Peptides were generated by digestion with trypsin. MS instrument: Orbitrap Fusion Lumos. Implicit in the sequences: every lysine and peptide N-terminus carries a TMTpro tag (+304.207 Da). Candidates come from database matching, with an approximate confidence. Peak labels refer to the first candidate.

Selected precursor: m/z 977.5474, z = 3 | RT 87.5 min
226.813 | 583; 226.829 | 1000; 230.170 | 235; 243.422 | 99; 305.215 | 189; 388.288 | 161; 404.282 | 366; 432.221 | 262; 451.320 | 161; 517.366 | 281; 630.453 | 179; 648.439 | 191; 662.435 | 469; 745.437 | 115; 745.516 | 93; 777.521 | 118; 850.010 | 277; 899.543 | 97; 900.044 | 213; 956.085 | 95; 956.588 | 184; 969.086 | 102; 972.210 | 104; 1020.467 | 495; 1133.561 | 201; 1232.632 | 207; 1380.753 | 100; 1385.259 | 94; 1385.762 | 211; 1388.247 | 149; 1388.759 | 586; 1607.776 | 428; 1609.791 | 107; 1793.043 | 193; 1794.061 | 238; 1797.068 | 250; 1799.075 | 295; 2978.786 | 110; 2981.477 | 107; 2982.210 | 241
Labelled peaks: 305.215 cleaved tag, 404.282 b1, 432.221 y4, 517.366 b2, 630.453 b3, 662.435 b6++, 777.521 b4, 850.010 b9++, 899.543 b10++, 956.085 b11++, 956.588 b11++ M+1, 1020.467 y9, 1133.561 y10, 1232.632 y11, 1607.776 y14
Assignment: VILFNKPYDVLPQFTDEAGR
How sure: highly likely
Elemental formula: C124[13C]14H214N28[15N]4O37; Precursor mass error: +0.2 ppm; Cleavages seen: 9 of 19; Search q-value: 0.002; Residues the ladder does not order: N5-K6, P7-D9, P12-D16, E17-R20